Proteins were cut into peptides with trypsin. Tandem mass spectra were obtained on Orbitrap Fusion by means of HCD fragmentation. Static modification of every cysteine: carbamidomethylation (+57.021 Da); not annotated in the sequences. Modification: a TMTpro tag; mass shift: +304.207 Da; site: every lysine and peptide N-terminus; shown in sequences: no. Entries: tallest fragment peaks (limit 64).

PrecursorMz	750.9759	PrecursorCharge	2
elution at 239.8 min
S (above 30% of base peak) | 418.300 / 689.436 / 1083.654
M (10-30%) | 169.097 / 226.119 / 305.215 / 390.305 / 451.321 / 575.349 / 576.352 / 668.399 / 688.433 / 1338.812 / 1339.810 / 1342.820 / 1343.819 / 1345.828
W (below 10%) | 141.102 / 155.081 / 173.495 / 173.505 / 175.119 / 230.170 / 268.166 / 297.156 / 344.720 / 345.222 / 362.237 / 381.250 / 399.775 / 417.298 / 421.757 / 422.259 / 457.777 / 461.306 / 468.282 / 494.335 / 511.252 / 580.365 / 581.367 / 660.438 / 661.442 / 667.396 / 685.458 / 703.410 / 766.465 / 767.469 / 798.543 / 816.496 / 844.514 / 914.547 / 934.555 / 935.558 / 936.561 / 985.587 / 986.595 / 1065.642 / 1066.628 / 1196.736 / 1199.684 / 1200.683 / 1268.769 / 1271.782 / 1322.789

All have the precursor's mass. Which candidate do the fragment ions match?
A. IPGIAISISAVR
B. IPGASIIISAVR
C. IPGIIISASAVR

Choose C, IPGIIISASAVR. How many b and y ions does each candidate match? 7 for A, 5 for B and 9 for C.

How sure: 0.99
Explained peaks: 175.119: y1; 345.222: y3; 703.410: y7; 816.496: y8; 986.595: y10; 1083.654: y11; 418.300: b1; 685.458: b4; 798.543: b5; 1065.642: y11-H2O; 1066.628: y11-NH3; 390.305: a1; 268.166: int. PGI; 381.250: int. PGII; 494.335: int. PGIII; 581.367: int. PGIIIS; 305.215: cleaved tag